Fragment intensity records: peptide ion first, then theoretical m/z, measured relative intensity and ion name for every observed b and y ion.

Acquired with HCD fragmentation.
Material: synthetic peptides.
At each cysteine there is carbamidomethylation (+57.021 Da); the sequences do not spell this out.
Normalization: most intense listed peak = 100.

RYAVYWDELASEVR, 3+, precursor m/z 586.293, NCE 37
175.119 25 y1
274.187 46 y2
320.172 2 b2
391.209 8 b3
403.230 10 y3
420.214 2 b6++
490.262 86 y4
561.299 100 y5
653.341 68 b5
674.383 40 y6
719.354 2 y12++
803.426 22 y7
839.420 13 b6
918.453 24 y8
954.447 54 b7
1083.489 35 b8
1104.532 3 y9

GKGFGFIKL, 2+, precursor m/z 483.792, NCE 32
132.102 13 y1
186.124 74 b2
243.145 7 b3
260.197 100 y2
373.281 21 y3
390.214 11 b4
447.235 4 b5
455.281 8 y8++
520.349 4 y4
577.371 17 y5
594.303 40 b6
707.388 38 b7
724.439 11 y6
781.461 91 y7
835.482 6 b8

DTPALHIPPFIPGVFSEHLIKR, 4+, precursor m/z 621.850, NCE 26
175.119 2 y1
217.082 11 b2
423.229 2 b8++
428.247 42 y11+++
465.942 3 y12+++
471.756 2 b9++
515.296 3 y8++
529.382 2 y4
545.290 4 b10++
547.315 2 y14+++
579.666 23 y15+++
593.341 6 y10++
601.832 3 b11++
617.361 4 y16+++
635.315 1 b6
641.867 100 y11++
663.047 2 y17+++
666.441 2 y5
698.409 3 y12++
724.421 2 y19+++
748.399 10 b7
756.772 54 y20+++
771.943 2 y13++
820.470 8 y14++
868.996 27 y15++
882.516 3 y7
925.538 2 y16++
1089.573 14 b10
1202.657 5 b11
1282.727 1 y11

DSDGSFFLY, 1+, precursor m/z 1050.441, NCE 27
182.081 4 y1
203.066 9 b2
295.165 10 y2
318.093 5 b3
375.115 19 b4
442.234 10 y3
462.147 29 b5
589.302 8 y4
609.215 62 b6
756.284 100 b7
869.368 45 b8